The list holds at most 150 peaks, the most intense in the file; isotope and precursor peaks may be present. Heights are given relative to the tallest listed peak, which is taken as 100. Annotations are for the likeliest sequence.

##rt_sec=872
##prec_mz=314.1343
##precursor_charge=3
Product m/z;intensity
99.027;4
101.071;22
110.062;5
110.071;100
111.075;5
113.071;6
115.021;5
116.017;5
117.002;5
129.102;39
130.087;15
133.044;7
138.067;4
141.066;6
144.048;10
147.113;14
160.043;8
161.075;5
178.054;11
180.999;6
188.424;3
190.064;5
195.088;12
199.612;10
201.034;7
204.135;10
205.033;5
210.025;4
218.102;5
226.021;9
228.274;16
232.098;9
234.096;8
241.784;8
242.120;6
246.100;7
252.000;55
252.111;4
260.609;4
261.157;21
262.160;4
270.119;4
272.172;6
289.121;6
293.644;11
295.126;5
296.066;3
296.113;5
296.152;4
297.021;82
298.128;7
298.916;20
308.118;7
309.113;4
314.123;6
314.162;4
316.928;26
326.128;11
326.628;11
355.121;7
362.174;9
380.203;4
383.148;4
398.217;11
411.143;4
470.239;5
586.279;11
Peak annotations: 147.113 [y1] | 204.135 [y2] | 261.157 [y3] | 398.217 [y4] | 199.612 [y4²⁺] | 586.279 [y6] | 293.644 [y6²⁺] | 362.174 [y7²⁺] | 241.784 [y7³⁺] | 295.126 [y8³⁺] | 355.121 [b3] | 129.102 [y1-H2O] | 130.087 [y1-NH3] | 380.203 [y4-H2O] | 190.064 [a2] | 252.111 [internal HGG] | 326.128 [internal HGM] | 383.148 [internal GMHG] | 110.071 [imm(H)] | 133.044 [imm(C(cam))] | 111.075 [imm(H) 13C] | 242.120 [y7³⁺ 13C] | 262.160 [y3 13C]
ID: GC[Carbamidomethyl]HGMHGGK
Probability correct: 0.99
Monoisotopic mass: 939.3803 Da; Cleavages seen: 7 of 8; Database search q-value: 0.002; Precursor neutral mass: 939.381 Da; Peptide ends: one end was not made by the enzyme; Order not shown by the fragments: G4-M5

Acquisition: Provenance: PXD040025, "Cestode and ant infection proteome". Sample organism: Temnothorax nylanderi. Digestion of the proteins employed trypsin. Instrument: Q Exactive HF, HCD.